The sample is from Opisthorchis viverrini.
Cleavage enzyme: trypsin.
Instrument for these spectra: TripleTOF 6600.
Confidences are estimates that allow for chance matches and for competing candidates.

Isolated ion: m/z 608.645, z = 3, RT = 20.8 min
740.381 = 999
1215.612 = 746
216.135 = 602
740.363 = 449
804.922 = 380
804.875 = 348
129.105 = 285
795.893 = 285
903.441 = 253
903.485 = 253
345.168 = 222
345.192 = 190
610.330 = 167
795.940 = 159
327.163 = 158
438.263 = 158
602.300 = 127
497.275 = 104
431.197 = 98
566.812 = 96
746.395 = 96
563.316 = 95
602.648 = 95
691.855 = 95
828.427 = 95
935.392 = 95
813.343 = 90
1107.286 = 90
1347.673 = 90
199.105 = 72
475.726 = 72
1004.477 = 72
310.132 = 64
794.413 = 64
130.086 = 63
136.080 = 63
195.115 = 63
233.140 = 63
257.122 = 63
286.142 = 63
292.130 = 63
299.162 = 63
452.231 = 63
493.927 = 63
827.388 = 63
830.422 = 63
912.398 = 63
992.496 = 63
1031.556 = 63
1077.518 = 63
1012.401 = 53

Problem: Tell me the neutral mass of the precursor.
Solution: 1822.913 Da, the result of (m/z minus 1.00728) times 3.

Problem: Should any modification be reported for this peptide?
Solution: Nope.

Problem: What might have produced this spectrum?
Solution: SKEPYSTKPQDFQIR (99%)

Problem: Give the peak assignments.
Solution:
| m/z | ion |
|---|---|
| 199.105 | b2-NH3 |
| 216.135 | b2 |
| 327.163 | b3-H2O |
| 452.231 | y7++ |
| 493.927 | y12+++ |
| 566.812 | y9++ |
| 602.648 | p-H2O+++ |
| 610.330 | y10++ |
| 691.855 | y11++ |
| 740.381 | y12++ |
| 795.893 | y13-H2O++ |
| 903.441 | b8-H2O |
| 903.485 | y7 |
| 1031.556 | y8 |